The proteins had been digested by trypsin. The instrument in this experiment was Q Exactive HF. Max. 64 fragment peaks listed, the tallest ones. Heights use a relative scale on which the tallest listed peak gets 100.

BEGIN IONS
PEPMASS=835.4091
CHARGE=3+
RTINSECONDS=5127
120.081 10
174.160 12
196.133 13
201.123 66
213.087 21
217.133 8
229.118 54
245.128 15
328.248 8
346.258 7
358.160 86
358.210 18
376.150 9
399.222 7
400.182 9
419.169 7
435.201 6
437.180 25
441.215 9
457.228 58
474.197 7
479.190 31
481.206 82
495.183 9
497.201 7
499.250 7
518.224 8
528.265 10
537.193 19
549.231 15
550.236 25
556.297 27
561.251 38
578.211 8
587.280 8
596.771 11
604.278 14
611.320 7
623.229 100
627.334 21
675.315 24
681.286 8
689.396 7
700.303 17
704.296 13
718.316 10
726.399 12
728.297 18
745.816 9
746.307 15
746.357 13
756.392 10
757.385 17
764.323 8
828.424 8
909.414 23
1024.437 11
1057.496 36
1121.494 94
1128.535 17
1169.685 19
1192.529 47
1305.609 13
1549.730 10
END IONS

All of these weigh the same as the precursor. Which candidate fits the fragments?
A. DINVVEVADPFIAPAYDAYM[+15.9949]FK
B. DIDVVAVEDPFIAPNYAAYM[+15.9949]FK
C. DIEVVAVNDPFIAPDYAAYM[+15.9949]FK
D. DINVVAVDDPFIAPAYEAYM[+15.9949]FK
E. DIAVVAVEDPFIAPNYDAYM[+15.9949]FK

Answer: C
Matched ions (b and y): 11 for A, 6 for B, 18 for C, 4 for D and 5 for E.

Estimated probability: 0.99
Assigned peaks: imm(F) at 120.081; a2 at 201.123; int(DP) at 213.087; int(PF-CO) at 217.133; b2 at 229.118; int(PF) at 245.128; b3 at 358.160; int(PFI) at 358.210; int(PDY) at 376.150; int(EVVA) at 399.222; int(AVND) at 400.182; y3 at 441.215; b4 at 457.228; int(NDPF) at 474.197; int(PDYAA) at 518.224; b5 at 556.297; y9²⁺ at 561.251; y10²⁺ at 596.771; y4 at 604.278; y5-CH4SO at 611.320; b6 at 627.334; y5 at 675.315; int(PDYAAY) at 681.286; b7 at 726.399; y6 at 746.357; y7 at 909.414; y8 at 1024.437; y9-CH4SO at 1057.496; y9 at 1121.494; y10-CH4SO at 1128.535; y10 at 1192.529; y11 at 1305.609; y13 at 1549.730